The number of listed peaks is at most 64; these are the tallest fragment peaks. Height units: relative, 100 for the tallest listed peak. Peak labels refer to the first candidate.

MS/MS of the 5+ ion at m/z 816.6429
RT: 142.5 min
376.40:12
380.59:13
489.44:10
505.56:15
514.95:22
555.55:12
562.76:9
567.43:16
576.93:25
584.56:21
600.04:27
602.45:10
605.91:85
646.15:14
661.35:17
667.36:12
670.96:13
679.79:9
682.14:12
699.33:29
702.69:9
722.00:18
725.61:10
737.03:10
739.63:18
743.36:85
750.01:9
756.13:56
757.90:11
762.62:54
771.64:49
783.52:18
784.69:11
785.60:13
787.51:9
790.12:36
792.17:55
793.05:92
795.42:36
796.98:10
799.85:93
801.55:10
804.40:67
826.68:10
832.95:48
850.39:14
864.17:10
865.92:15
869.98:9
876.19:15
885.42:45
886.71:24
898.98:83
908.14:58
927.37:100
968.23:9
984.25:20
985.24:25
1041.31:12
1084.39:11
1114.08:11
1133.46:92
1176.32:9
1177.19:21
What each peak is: 1133.46 is y17^2, 743.36 is b17^3, 908.14 is b13^2 or b22^3, 756.13 is y17^3, 771.64 is b11^2, 832.95 is b20^3, 885.42 is y6, 646.15 is b8^2, 1041.31 is y15^2, 376.40 is y1, 1114.08 is b17^2, 602.45 is y3, 489.44 is y2
Top hit: [TMT6plex]-GK[TMT6plex]DEAM[Oxidation]AIGGHWSPSLDGPDPEK[TMT6plex]DPSVLIK[TMT6plex] (confident)
PTMs: a TMT 6/10/11-plex tag on the N-terminus, a TMT 6/10/11-plex tag on K2, oxidation on M6, a TMT 6/10/11-plex tag on K23 and a TMT 6/10/11-plex tag on K30
Elemental formula: C170[13C]16H296N40[15N]4O55S
Precursor mass error: -1.8 ppm
Backbone bonds with an ion: 10 of 29
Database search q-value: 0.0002
From protein: Cell division cycle and apoptosis regulator protein 1 (CCAR1, Q8IX12)
Observed mass: 4078.178 Da

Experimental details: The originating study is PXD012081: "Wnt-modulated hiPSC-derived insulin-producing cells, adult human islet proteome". Species sampled: Homo sapiens. The study tests whether modulating Wnt signalling (WNT3A, WNT4, WNT5A, WNT5B, WNT5A plus WNT5B, or the tankyrase inhibitor G007-LK) helps hiPSC-derived stage 7 insulin-producing cells mature toward adult human islets. Cells from three hiPSC lines at stages S6, S7 day 7, S7 day 14 and Wnt-modulated S7 cells, together with pooled adult human islets, were compared by TMT 11-plex global proteomics. Each LC-MS run is one basic-pH fraction of a multiplexed pool, so each run holds all conditions. Experimental condition: run type: fraction series; material: hiPSC-derived pancreatic endocrine cells and adult pancreatic islets (mixed in TMT pool); extract: basic pH reversed-phase peptide fraction. Peptides were produced with trypsin as the protease. The spectra come from Orbitrap Fusion, and fragmentation was by CID. Fragment masses are of low resolution, good to about 0.5 m/z.